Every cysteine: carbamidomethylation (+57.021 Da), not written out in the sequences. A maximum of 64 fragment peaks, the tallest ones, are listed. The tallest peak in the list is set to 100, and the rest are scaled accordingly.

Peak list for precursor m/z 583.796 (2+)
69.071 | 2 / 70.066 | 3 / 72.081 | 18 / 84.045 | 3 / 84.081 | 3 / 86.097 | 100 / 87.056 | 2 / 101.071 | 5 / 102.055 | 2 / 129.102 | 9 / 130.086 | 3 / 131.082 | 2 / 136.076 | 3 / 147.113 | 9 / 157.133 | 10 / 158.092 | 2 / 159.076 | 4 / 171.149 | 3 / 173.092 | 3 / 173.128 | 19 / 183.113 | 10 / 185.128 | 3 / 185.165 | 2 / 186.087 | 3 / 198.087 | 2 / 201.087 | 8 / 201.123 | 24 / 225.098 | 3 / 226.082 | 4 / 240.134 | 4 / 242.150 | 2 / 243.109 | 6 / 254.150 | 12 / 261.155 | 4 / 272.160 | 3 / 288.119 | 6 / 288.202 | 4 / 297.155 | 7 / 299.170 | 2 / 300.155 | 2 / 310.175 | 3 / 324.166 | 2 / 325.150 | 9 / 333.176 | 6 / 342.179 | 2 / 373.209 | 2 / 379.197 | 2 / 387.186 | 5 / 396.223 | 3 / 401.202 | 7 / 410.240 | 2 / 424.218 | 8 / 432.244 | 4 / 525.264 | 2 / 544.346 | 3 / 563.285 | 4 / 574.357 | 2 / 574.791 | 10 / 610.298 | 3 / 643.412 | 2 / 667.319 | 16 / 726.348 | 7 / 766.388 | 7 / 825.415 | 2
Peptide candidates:
#1 ISAEVGWNYK (99%)
Mods: none; Chemical formula: C54H79N13O16; Theoretical neutral mass: 1165.5768 Da; Intensity explained: 71%; Precursor neutral mass: 1165.577 Da
Ions assigned: 86.097 immonium L/I, 201.123 b2, 173.128 a2, 72.081 immonium V, 667.319 y5, 254.150 b3-H2O, 574.791 parent-H2O++, 183.113 b2-H2O, 129.102 y1-H2O, 147.113 y1, 424.218 y3, 201.087 int AE, 401.202 b4, 766.388 y6, 288.119 int SAE, 387.186 int SAEV, 159.076 int SA, 136.076 immonium Y, 310.175 y2, 173.092 int AE-CO, 84.045 immonium E-H2O, 272.160 b3, 610.298 y4, 130.086 y1-NH3, 84.081 immonium K-NH3, 373.209 a4, 131.082 int SA-CO, 102.055 immonium E, 300.155 int AEV, 87.056 immonium N

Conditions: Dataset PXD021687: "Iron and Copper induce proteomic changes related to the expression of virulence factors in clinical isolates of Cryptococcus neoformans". Species: Cryptococcus neoformans VNI. Proteins were subjected to digestion with trypsin. Tandem mass spectra were obtained on Q Exactive HF.